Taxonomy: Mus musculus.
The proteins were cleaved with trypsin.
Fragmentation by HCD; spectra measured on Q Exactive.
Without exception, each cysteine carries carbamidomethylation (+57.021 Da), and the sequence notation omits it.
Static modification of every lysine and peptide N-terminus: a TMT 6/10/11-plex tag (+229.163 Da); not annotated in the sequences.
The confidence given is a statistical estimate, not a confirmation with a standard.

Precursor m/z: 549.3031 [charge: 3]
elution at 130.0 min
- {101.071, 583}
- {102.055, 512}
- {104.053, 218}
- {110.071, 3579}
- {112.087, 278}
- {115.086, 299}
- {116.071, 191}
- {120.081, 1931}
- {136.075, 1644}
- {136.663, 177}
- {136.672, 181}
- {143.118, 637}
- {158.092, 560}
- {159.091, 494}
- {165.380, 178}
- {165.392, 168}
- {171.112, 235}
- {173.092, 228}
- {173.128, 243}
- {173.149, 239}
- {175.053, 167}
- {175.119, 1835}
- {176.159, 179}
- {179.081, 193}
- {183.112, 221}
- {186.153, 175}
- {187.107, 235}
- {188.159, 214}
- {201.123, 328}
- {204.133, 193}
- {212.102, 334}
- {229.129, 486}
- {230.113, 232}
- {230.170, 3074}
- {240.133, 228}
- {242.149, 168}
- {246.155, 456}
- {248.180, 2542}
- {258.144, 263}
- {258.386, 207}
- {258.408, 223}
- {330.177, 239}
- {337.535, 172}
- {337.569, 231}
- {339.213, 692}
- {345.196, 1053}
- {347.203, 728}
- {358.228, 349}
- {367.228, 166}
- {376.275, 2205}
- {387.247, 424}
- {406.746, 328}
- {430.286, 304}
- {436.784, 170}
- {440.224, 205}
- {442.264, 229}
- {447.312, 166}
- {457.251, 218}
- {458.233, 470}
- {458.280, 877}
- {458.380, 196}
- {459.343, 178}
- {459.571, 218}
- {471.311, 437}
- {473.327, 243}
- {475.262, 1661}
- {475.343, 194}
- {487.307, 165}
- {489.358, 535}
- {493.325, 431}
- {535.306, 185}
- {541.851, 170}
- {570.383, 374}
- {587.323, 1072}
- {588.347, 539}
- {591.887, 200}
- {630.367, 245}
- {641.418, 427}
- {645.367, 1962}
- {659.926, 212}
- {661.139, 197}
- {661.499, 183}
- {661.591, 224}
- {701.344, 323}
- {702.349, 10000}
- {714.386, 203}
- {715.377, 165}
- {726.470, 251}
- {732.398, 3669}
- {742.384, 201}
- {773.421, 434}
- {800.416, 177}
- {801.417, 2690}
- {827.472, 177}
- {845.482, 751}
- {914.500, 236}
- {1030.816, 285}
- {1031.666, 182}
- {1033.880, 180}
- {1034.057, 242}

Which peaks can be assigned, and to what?
imm Q 101.071, imm E 102.055, imm R-NH3 112.087, internal GI-CO 143.118, y1-NH3 158.092, internal GI 171.112, internal TA 173.092, internal LS-CO 173.128, y1 175.119, internal LS-H2O 183.112, internal LS 201.123, internal QT-H2O 212.102, y2-NH3 229.129, internal QT 230.113, tag ion 230.170, internal LSG-H2O 240.133, internal IQ 242.149, y2 246.155, internal LSG 258.144, y3-NH3 330.177, b1 345.196, y3 347.203, a2 430.286, y4-H2O 457.251, y4-NH3 458.233, b2 458.280, y4 475.262, b3 587.323, y5 588.347, y6 645.367, b4 702.349, y7-H2O 714.386, y7-NH3 715.377, y7 732.398, a5 773.421, b5 801.417, y8-H2O 827.472, y8 845.482, b6 914.500

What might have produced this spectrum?
1. DIEDVLSGIQTAR (99%)

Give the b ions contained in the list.
b1, b2, b3, b4, b5 and b6.

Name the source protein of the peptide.
Calcium uptake protein 2, mitochondrial (Micu2, Q8CD10), residues 128 to 140.

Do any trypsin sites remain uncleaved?
Missed sites: 0.